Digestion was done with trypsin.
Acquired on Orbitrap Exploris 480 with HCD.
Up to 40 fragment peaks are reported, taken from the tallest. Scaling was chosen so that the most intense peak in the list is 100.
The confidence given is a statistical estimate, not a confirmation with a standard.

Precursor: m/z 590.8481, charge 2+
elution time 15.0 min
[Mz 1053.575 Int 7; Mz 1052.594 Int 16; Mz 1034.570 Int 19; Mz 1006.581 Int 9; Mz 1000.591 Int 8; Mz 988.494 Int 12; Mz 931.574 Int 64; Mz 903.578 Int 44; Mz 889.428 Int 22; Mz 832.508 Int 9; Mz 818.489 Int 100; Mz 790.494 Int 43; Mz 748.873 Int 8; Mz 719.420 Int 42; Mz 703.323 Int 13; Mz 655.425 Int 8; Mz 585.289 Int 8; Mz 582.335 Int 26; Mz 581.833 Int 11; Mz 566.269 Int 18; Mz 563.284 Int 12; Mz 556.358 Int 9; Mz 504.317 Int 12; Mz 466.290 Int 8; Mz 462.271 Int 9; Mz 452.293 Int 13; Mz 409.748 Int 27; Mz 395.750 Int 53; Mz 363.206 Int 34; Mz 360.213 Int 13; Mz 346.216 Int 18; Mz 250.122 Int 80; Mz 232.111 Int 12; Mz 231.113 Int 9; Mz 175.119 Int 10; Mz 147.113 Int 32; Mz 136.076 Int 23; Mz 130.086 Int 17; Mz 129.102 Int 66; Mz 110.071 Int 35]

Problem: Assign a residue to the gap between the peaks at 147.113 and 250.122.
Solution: Observed difference: 103.009. Matching residue: cysteine (C). Residue mass: 103.009.

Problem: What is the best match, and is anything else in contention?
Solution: RKGTLYVICK [firm]

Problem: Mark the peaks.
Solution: 818.489: b7, 250.122: y2, 129.102: y1-H2O, 931.574: b8, 903.578: a8, 790.494: a7, 719.420: b6, 363.206: y3, 147.113: y1, 409.748: b7^2+, 582.335: precursor-NH3^2+, 136.076: imm. Y, 130.086: y1-NH3, 360.213: b6^2+, 232.111: y2-H2O, 462.271: y4, 1006.581: y9-H2O, 556.358: b5, 466.290: b8^2+
Another precursor seems to contribute: QFATAQHVSVHGYNGR (3+), giving 175.119: y1, 566.269: y5, 703.323: y6, 889.428: y8, 988.494: y9